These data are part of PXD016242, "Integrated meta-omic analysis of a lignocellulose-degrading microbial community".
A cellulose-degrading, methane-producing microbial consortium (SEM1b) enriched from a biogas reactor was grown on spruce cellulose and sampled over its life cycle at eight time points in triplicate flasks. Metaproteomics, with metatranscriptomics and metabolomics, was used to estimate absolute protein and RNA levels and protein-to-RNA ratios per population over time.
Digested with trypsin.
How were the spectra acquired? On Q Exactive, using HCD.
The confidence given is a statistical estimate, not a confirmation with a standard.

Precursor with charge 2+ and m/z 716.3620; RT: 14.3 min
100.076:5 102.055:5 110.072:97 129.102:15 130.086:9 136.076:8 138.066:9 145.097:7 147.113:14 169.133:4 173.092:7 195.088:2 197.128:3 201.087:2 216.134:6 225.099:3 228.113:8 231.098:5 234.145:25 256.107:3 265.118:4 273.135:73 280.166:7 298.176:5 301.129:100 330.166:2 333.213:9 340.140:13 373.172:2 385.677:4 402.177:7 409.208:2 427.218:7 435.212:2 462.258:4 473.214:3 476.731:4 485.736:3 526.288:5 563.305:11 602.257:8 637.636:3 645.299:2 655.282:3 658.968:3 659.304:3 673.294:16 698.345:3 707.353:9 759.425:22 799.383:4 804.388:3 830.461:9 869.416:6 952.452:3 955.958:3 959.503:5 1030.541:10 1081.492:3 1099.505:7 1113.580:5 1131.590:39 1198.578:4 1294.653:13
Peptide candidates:
1. HYTAEAPVTEVSK (near certain, 99%)
Precursor mass error: +3.7 ppm | Intensity explained: 91% | Observed mass: 1430.709 Da | Specificity: one end was not made by the enzyme
Peak assignments:
- imm. E, 102.055
- imm. H, 110.072
- y1-H2O, 129.102
- y1-NH3, 130.086
- imm. Y, 136.076
- internal-TA-CO, 145.097
- y1, 147.113
- internal-PV-CO, 169.133
- internal-TA, 173.092
- internal-PV, 197.128
- internal-AE, 201.087
- y2-H2O, 216.134
- internal-TE, 231.098
- y2, 234.145
- internal-YT, 265.118
- a2, 273.135
- internal-PVT-H2O, 280.166
- internal-PVT, 298.176
- b2, 301.129
- internal-VTE, 330.166
- y3, 333.213
- internal-TAEA, 373.172
- b7^2, 385.677
- b3, 402.177
- internal-PVTE, 427.218
- b8^2, 435.212
- y4, 462.258
- b4, 473.214
- b9-H2O^2, 476.731
- b9^2, 485.736
- internal-PVTEV, 526.288
- y5, 563.305
- b5, 602.257
- a6, 645.299
- b6-H2O, 655.282
- b6, 673.294
- prec-H2O^2, 707.353
- y7, 759.425
- y8, 830.461
- b8, 869.416
- b9-H2O, 952.452
- y9, 959.503
- y10, 1030.541
- b10-H2O, 1081.492
- b10, 1099.505
- y11-H2O, 1113.580
- y11, 1131.590
- b11, 1198.578
- y12, 1294.653